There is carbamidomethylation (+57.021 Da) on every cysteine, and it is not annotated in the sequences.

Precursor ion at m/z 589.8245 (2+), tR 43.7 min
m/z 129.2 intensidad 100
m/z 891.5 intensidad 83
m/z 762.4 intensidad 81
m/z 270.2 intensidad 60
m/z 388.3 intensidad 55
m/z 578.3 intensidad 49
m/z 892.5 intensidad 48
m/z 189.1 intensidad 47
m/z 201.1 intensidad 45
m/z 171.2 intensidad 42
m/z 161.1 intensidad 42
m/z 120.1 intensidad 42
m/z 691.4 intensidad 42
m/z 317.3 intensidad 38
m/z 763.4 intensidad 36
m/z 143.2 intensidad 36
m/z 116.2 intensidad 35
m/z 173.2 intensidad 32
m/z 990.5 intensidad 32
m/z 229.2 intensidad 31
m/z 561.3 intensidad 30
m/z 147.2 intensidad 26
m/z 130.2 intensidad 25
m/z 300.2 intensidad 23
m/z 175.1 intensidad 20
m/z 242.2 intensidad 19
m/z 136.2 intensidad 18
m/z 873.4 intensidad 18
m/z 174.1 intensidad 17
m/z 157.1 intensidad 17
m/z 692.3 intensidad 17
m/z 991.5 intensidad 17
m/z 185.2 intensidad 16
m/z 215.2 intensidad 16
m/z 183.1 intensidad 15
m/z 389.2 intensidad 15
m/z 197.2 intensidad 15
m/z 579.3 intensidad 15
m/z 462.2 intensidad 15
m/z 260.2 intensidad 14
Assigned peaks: 891.5 (y8), 762.4 (y7), 270.2 (b3-H2O), 388.3 (y4), 578.3 (y5), 892.5 (y8 13C), 189.1 (b2), 161.1 (a2), 691.4 (y6), 317.3 (y3), 763.4 (y7 13C), 990.5 (y9), 561.3 (y5-NH3), 147.2 (y1), 300.2 (y3-NH3), 242.2 (y2-H2O), 873.4 (y8-H2O), 692.3 (y6 13C), 991.5 (y9 13C), 579.3 (y5 13C), 260.2 (y2)
What it could be:
* STVEAIW(kyn)AGIK	very likely, 90%
Modifications: oxidation to kynurenine on W7 | Theoretical neutral mass: 1177.6343 Da | Mass error: +0.1 ppm | Bond coverage: 9 of 10 | From protein: Aspartate--ammonia ligase (asnA, P63624) | Location: 135-145 | Organism: Escherichia coli | Residues whose order the peaks leave open: S1-T2

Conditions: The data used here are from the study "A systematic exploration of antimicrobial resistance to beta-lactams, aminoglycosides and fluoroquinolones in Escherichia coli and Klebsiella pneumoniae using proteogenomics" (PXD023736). Species of origin: Escherichia coli. Conditions of this sample: material: cell pellet; medium: Mueller-Hinton II broth; time: overnight culture. Peptides were generated by digestion with trypsin. Acquisition: HCD on Orbitrap Fusion Lumos. Fragments were measured at unit resolution, so match them within 0.5 m/z.